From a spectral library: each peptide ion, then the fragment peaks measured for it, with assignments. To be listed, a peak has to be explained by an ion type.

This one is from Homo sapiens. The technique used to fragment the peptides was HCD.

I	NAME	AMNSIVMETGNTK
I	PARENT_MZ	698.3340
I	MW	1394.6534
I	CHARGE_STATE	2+
"idx","Mass","norm. int.","assignment"
"1","129.102","0.382","y1-H2O"
"2","130.086","0.120","y1-NH3"
"3","147.113","0.213","y1"
"4","173.128","0.156","internal-SI-CO"
"5","175.090","0.538","a2"
"6","184.071","0.153","internal-NS-H2O"
"7","201.123","0.237","internal-SI"
"8","202.082","0.232","internal-NS"
"9","203.085","0.305","b2"
"10","246.090","0.134","internal-MN"
"11","248.160","0.129","y2"
"12","297.155","0.156","internal-NSI-H2O"
"13","315.166","0.198","internal-NSI"
"14","317.127","0.215","b3"
"15","362.202","0.158","y3"
"16","386.148","0.454","b4-H2O"
"17","404.158","0.210","b4"
"18","419.224","0.296","y4"
"19","520.272","0.522","y5"
"20","631.304","0.125","y6-H2O"
"21","649.315","0.272","y6"
"22","762.343","0.107","y7-H2O"
"23","780.355","0.658","y7"
"24","861.412","0.154","y8-H2O"
"25","879.423","1.000","y8"
"26","1079.537","0.158","y10"
END
Probability: 99%

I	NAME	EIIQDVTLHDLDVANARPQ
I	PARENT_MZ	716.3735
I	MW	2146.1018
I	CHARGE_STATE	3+
"idx","Mass","norm. int.","assignment"
"1","199.180","0.360","internal-II-CO"
"2","215.138","1.000","a2"
"3","225.123","0.182","b2-H2O"
"4","227.174","0.289","internal-II"
"5","242.149","0.223","internal-IQ"
"6","243.133","0.521","b2"
"7","244.091","0.201","internal-QD"
"8","244.130","0.234","y2"
"9","338.206","0.091","b3-H2O"
"10","471.269","0.162","y4"
"11","585.309","0.536","y5"
"12","618.309","0.269","y11++"
"13","656.343","0.684","y6"
"14","725.364","0.164","y13++"
"15","755.417","0.348","y7"
"16","774.902","0.144","y14++"
"17","775.408","0.151","y14++ M+1"
"18","832.421","0.382","y15++"
"19","865.447","0.171","b16-H2O++"
"20","870.438","0.392","y8"
"21","887.446","0.205","y16-H2O++"
"22","887.936","0.515","y16-NH3++"
"23","896.453","0.241","y16++"
"24","896.950","0.293","y16++ M+1"
"25","952.996","0.423","y17++"
"26","983.521","0.217","y9"
"27","1098.550","0.508","y10"
"28","1235.614","0.345","y11"
END
Probability: 99%